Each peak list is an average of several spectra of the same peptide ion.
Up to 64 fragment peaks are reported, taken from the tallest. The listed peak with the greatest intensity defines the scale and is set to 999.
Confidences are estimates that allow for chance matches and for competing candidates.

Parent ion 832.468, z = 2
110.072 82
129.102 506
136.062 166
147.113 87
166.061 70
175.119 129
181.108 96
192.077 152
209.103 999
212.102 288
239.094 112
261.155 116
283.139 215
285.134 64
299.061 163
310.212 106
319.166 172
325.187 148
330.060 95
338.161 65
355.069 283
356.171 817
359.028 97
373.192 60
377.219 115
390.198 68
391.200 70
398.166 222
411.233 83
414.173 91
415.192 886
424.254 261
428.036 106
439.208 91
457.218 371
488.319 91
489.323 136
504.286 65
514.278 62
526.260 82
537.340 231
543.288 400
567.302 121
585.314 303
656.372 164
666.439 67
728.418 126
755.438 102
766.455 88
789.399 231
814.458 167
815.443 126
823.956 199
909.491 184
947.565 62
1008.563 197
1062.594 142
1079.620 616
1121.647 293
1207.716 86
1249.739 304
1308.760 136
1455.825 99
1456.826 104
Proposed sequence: AHFTKPNIVIKPNAN
Posterior probability: 99%
Other contenders: nothing close
Modifications: none; Molecular formula: C76H122N22O20; Monoisotopic mass: 1662.9206 Da; Intensity explained: 71%; Backbone bonds with an ion: 8 of 14
Fragment annotation:
ion	m/z
y4	415.19
y5	543.29
y6	656.37
y7	755.44
y10	1079.62
y11	1207.72
y12	1308.76
y13	1455.83
y13 2+	728.42
b2	209.10
b3	356.17
b4	457.22
b5	585.31
b8	909.49
b9	1008.56
b10	1121.65
b11	1249.74
y4-NH3	398.17
y5-NH3	526.26
y10-NH3	1062.59
b3-H2O	338.16
b4-H2O	439.21
b5-H2O	567.30
b7-NH3 2+	390.20
a2	181.11
p-NH3 2+	823.96
internal PN	212.10
internal PNA	283.14
internal HF	285.13
internal PNI	325.19
internal FTK	377.22
internal KPNA	411.23
internal PNIV	424.25
internal HFTK	514.28
internal PNIVI	537.34
Imm-H	110.07
y13 13C	1456.83

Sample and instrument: Sample species: Escherichia coli. Acquired with HCD fragmentation.